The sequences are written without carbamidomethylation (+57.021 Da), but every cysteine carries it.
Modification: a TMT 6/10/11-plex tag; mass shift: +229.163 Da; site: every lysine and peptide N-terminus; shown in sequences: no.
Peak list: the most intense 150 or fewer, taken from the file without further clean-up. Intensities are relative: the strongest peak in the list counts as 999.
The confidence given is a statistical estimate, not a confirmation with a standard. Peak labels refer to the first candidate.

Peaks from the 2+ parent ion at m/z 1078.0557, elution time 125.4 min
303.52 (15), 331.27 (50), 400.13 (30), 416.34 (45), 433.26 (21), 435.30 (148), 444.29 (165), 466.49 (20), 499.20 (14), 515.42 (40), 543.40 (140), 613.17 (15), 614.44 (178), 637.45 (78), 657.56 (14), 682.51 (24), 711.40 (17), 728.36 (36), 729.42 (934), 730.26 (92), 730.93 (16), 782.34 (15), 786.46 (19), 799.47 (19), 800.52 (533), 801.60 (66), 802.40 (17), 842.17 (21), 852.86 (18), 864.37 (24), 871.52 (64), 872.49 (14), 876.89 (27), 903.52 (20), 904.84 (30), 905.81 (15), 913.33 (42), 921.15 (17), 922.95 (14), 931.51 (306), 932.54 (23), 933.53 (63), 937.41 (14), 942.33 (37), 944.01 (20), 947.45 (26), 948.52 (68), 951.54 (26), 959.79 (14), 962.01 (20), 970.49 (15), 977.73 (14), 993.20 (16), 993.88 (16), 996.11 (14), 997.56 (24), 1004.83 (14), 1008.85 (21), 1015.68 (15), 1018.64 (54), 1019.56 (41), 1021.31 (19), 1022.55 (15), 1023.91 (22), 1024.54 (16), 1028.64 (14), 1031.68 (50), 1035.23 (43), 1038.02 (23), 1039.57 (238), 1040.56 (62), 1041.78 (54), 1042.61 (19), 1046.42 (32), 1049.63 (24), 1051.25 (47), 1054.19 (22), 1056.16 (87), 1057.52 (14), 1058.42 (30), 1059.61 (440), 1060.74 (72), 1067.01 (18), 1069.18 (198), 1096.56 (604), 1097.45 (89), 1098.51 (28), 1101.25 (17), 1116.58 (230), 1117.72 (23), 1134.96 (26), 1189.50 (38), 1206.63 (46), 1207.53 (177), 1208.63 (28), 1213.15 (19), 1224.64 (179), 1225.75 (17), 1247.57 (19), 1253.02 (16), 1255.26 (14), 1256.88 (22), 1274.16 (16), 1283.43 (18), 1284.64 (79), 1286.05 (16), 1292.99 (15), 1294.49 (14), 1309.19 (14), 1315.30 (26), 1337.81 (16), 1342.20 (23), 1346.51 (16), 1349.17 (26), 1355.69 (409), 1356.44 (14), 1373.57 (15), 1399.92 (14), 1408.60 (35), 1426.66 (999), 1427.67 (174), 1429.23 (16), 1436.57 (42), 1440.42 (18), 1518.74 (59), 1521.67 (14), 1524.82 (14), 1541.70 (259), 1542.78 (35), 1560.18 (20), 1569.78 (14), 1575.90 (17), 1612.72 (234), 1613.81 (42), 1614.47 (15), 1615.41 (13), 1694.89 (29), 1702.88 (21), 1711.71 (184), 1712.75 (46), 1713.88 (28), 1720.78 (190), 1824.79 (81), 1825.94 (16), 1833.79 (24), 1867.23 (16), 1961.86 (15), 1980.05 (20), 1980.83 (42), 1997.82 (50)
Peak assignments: b1 = 331.27 | a2 = 416.34 | y3 = 435.30 | b2 = 444.29 | a3 = 515.42 | b3 = 543.40 | b4 = 614.44 | y5 = 637.45 | b5 = 729.42 | b5 iso1 = 730.26 | b6 or y6 = 800.52 | y7 = 871.52 | y7 iso1 = 872.49 | a7 = 903.52 | b7 = 931.51 | b7 iso1 = 932.54 | y8 = 942.33 | a8 = 1031.68 | y9 = 1039.57 | y9 iso1 = 1040.56 | b8 = 1059.61 | b8 iso1 = 1060.74 | p-H2O++ = 1069.18 | y10 = 1096.56 | y10 iso1 = 1097.45 | b9 = 1116.58 | b9 iso1 = 1117.72 | y11-H2O = 1206.63 | y11-NH3 = 1207.53 | y11-NH3 iso1 = 1208.63 | y11 = 1224.64 | y11 iso1 = 1225.75 | b11 = 1284.64 | y12 = 1355.69 | y13-H2O = 1408.60 | y13 = 1426.66 | y13 iso1 = 1427.67 | b13 = 1518.74 | y14 = 1541.70 | y14 iso1 = 1542.78 | y15 = 1612.72 | y15 iso1 = 1613.81 | b15-H2O = 1702.88 | y16 = 1711.71 | y16 iso1 = 1712.75 | b15 = 1720.78 | y17 = 1824.79 | y17 iso1 = 1825.94 | b16 = 1833.79
Peptide: TIVADAMQGPAAYSDLFR
Probability correct: 0.99
Modified residues: only the fixed ones
Molecular formula: C93[13C]4H152N23[15N]O29S
Theoretical neutral mass: 2154.0982 Da
Intensity explained: 77%
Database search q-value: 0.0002
Protein: E3 ubiquitin-protein ligase RNF213 (RNF213, Q63HN8)
Organism: Homo sapiens
Measured neutral mass: 2154.097 Da
Order not fixed by the main ion series: A12-Y13, S14-D15, F17-R18

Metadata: Species: Homo sapiens. Conditions of this sample: fraction: 17. Proteins were subjected to digestion with trypsin. Data were collected with CID fragmentation on Orbitrap Fusion Lumos. The fragment scans are low resolution (about ±0.5 m/z).